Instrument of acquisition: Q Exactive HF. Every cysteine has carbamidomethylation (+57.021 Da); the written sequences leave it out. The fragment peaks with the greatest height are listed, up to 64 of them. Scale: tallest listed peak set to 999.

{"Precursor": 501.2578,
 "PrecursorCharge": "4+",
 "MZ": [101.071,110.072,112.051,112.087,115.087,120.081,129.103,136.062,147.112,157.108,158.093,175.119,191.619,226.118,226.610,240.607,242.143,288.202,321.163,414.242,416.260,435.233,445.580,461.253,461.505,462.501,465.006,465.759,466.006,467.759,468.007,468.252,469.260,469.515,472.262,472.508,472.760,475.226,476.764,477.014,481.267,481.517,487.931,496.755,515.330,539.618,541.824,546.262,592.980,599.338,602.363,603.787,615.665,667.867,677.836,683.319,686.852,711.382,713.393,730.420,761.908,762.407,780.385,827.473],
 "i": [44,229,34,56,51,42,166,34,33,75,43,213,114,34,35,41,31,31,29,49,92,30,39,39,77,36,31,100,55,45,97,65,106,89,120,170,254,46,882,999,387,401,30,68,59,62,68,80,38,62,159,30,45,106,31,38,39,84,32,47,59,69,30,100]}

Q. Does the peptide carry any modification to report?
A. Yes. To be listed: phosphorylation on S3.

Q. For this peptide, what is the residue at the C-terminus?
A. Arginine, written R.

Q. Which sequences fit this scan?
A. RRS(+79.97)TSHDRVPQSVQIR (90%) or RRST(+79.97)SHDRVPQSVQIR (5%)
The peaks do not settle the modification site.

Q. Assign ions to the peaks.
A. 101.071 -> Imm-Q | 110.072 -> Imm-H | 112.087 -> Imm-R-NH3 | 157.108 -> b2 2+ | 158.093 -> y1-NH3 | 175.119 -> y1 | 191.619 -> b3-H3PO4 2+ | 240.607 -> b3 2+ | 242.143 -> b4-H3PO4 2+ | 288.202 -> y2 | 414.242 -> y7 2+ | 416.260 -> y3 | 445.580 -> y11 3+ | 468.252 -> int. DRVP | 476.764 -> parent-H3PO4 4+ | 477.014 -> parent-H3PO4 4+ isotope | 496.755 -> parent-H2O 4+ | 515.330 -> y4 | 541.824 -> y9 2+ | 599.338 -> y10 2+ | 602.363 -> y5 | 667.867 -> y11 2+ | 711.382 -> y12 2+ | 713.393 -> y6-NH3 | 730.420 -> y6 | 761.908 -> y13 2+ | 762.407 -> y13 2+ isotope | 827.473 -> y7

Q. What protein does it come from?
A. Rho GTPase-activating protein 21 (ARHGAP21, Q5T5U3), residues 439 to 454.

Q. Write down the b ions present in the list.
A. b2 and b3.

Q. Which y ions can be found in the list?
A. y1, y2, y3, y4, y5, y6, y7, y9, y10, y11, y12 and y13.

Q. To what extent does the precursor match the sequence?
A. A theoretical m/z of 501.2577 puts the error at +0.2 ppm.